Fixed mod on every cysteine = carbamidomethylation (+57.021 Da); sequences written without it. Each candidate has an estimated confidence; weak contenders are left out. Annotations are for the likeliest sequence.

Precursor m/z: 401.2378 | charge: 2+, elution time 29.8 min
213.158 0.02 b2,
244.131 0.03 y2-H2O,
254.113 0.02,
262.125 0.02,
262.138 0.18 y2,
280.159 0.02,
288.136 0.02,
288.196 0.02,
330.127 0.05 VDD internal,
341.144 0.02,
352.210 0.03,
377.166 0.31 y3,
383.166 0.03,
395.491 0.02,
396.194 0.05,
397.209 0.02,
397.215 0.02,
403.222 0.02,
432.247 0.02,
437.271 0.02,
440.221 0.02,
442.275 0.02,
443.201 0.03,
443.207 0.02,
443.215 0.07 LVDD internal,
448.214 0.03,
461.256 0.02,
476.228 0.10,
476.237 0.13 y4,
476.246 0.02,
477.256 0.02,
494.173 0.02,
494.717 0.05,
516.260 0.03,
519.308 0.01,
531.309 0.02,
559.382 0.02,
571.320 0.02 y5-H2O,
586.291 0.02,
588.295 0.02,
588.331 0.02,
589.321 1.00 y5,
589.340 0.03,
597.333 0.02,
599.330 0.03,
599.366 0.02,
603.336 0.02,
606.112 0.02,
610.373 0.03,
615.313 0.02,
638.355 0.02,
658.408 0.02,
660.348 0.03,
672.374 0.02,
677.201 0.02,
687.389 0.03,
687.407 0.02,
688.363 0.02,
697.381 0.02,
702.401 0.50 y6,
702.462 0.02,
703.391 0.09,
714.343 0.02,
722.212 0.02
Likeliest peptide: VLLVDDK (0.99)
Molecular formula: C36H64N8O12; Monoisotopic mass: 800.4644 Da; Share of listed intensity explained: 63%; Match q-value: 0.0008; Protein's organism: Candidatus Lokiarchaeum; Residues whose order the peaks leave open: D6-K7

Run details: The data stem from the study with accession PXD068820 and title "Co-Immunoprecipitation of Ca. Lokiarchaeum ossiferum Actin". The sample was prepared from Candidatus Lokiarchaeum ossiferum. Proteolysis was carried out with trypsin. Tandem mass spectra were obtained on timsTOF HT.